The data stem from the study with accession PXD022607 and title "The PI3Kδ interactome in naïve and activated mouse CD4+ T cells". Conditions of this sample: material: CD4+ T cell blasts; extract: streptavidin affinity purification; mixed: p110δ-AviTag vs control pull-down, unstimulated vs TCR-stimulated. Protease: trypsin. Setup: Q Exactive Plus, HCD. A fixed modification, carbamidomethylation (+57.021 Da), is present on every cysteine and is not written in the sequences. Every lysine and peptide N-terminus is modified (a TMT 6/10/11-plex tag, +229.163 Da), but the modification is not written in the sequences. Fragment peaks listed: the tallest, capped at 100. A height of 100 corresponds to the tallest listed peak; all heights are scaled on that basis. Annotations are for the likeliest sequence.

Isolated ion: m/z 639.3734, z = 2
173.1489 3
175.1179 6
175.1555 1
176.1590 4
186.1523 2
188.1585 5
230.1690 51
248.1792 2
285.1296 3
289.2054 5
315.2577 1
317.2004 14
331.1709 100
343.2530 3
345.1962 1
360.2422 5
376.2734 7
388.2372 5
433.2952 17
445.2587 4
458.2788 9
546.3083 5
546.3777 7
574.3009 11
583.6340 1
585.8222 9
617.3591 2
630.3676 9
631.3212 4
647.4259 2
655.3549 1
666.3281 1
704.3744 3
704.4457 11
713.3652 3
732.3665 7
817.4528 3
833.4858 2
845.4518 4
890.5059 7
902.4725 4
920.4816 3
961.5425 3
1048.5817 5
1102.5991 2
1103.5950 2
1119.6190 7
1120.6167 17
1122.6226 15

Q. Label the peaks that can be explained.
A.
- y1 +K, 376.2734
- y2 +G, 433.2952
- y3 +L, 546.3777
- y4 +T, 647.4259
- y5 +G, 704.4457
- y6 +E, 833.4858
- y7 +G, 890.5059
- y8 +A, 961.5425
- b1 +S, 317.2004
- b2 +A, 388.2372
- b3 +G, 445.2587
- b4 +E, 574.3009
- b5 +G, 631.3212
- b6 +T, 732.3665
- b7 +L, 845.4518
- b8 +G, 902.4725
- a1, 289.2054
- a2, 360.2422
- a4, 546.3083
- a6, 704.3744
- a7, 817.4528
- parent-H2O 2+, 630.3676
- whole tag, 230.1690

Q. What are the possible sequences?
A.
#1 SAGEGTLGK - 0.99

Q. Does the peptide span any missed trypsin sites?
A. None.

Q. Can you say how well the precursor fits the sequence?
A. Calculated m/z: 639.3769; error: -5.5 ppm.

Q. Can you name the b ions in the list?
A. b1, b2, b3, b4, b5, b6, b7 and b8.

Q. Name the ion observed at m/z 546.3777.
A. m/z 546.3777, ion y3, the last 3 residues (LGK), charge 1+.